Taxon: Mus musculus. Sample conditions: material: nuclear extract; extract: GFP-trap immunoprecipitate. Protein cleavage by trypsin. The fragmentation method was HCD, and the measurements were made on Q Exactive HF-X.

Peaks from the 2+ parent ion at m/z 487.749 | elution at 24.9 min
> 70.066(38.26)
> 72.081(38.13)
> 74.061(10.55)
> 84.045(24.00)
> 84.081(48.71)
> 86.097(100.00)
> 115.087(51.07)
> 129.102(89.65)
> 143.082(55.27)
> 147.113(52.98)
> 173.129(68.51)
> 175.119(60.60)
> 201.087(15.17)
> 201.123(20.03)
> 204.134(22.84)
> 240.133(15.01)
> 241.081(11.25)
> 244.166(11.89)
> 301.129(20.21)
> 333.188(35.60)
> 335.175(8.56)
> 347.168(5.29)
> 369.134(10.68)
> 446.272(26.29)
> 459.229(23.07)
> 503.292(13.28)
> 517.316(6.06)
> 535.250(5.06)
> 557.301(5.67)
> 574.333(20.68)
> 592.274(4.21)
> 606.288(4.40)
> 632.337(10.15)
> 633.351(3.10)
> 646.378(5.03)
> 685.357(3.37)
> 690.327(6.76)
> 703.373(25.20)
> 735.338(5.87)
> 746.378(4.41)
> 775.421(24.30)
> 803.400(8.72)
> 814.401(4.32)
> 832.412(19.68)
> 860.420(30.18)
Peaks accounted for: 175.119 = y1 +R, 333.188 = y3 +SA, 446.272 = y4 +L, 574.333 = y5 +Q, 703.373 = y6 +E, 832.412 = y7 +E, 143.082 = b2 +AA, 557.301 = y5-NH3, 685.357 = y6-H2O, 814.401 = y7-H2O, 115.087 = a2, 84.045 = imm E-H2O, 86.097 = imm L/I
Leading candidate: AAEEQLSAR (prob. 99%)
PTMs: none
Chemical formula: C39H67N13O16
Theoretical neutral mass: 973.4829 Da
Intensity explained: 40%
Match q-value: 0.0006
Source protein: HAUS augmin-like complex subunit 1 (Haus1, Q8BHX1)
Organism: Mus musculus
Stretches of unproven order: S7-A8